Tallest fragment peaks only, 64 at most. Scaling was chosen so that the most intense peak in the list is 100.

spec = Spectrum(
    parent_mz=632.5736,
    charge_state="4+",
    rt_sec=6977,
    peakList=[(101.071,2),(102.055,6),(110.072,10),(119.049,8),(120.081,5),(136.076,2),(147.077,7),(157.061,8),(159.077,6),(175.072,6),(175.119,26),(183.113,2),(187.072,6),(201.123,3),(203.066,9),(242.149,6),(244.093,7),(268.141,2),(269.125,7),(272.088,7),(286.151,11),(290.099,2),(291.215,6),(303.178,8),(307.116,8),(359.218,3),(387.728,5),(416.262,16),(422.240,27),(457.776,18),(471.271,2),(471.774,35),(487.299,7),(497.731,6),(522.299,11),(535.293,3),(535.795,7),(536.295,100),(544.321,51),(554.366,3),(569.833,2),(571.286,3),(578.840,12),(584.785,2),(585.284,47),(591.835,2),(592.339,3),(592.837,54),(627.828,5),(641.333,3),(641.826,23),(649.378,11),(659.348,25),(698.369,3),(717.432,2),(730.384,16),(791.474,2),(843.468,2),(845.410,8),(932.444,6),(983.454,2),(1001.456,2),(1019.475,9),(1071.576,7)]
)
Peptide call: (itraq4)-K(itraq4)HYGS(ph)VELLISSDADGAIQR
Reliability: confident, 99%
Formula: C101[13C]6H176N29[15N]2O37P
Precursor error: -2.8 ppm
Matched intensity: 83%
Backbone bonds with an ion: 16 of 19
Precursor neutral mass: 2526.265 Da
Ions assigned: 175.12 y1+ | 303.18 y2+ | 416.26 y3+ | 487.30 y4+ | 544.32 y5+ | 659.35 y6+ | 730.38 y7+ | 845.41 y8+ | 932.44 y9+ | 1019.48 y10+ | 554.37 b2+ | 717.43 b3+ | 359.22 b3++ | 387.73 b4++ | 585.28 b7++ | 641.83 b8++ | 698.37 b9++ | 286.15 y2-NH3+ | 641.33 y6-H2O+ | 1001.46 y10-H2O+ | 843.47 b5-H3PO4+ | 422.24 b5-H3PO4++ | 471.77 b6-H3PO4++ | 1071.58 b7-H3PO4+ | 536.30 b7-H3PO4++ | 592.84 b8-H3PO4++ | 649.38 b9-H3PO4++ | 147.08 internal SS-CO | 157.06 internal SS-H2O | 159.08 internal DA-CO | 175.07 internal SS | 183.11 internal IS-H2O | 187.07 internal DA | 201.12 internal IS | 203.07 internal SD | 242.15 internal IQ | 244.09 internal ADG | 272.09 internal SSD-H2O | 290.10 internal SSD | 101.07 imm Q | 102.06 imm E | 110.07 imm H | 136.08 imm Y

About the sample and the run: Sample organism: Mus musculus. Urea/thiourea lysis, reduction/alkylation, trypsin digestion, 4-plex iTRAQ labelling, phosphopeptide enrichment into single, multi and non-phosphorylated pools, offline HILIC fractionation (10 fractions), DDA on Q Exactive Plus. Conditions of this sample: material: primary astrocytes; extract: singly phosphorylated peptides; fraction: 2. Protease for the digest: trypsin.